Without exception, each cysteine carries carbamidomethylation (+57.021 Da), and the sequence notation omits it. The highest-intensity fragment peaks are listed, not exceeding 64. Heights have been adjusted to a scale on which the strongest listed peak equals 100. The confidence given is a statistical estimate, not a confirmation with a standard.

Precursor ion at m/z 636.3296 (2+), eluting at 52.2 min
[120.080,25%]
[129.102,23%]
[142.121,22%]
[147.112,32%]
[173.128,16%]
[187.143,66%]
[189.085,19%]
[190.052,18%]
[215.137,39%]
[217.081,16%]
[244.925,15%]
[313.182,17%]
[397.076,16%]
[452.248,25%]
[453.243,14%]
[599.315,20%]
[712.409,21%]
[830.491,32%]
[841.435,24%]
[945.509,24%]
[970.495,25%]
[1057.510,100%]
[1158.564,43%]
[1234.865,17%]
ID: LTSEELFSAFK (confidence 0.99)
Modified residues: none
Formula: C59H90N12O19
Calculated monoisotopic mass: 1270.6445 Da
Error: +0.1 ppm
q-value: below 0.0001
Protein match: m7GpppN-mRNA hydrolase dcap-2 (dcap-2, O62255)
Position in protein: 430-440
Species: Caenorhabditis elegans
Order not fixed by the main ion series: S8-F10
Identified fragments: 120.080 is imm F; 129.102 is y(1)-H2O; 147.112 is y(1); 187.143 is a(2); 189.085 is int(TS); 215.137 is b(2); 217.081 is int(SE); 452.248 is y(4); 599.315 is y(5); 712.409 is y(6); 841.435 is y(7); 970.495 is y(8); 1057.510 is y(9); 1158.564 is y(10)

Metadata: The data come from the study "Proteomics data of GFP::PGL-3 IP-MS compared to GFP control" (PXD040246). Taxon: Caenorhabditis elegans. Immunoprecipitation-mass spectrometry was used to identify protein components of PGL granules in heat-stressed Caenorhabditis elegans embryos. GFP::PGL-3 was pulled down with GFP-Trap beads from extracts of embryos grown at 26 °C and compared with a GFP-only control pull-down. Sample conditions: material: embryos; treatment: heat stress (26 °C); extract: GFP-Trap immunoprecipitation. For digestion, trypsin was used. Measured on Orbitrap Exploris 480 (HCD).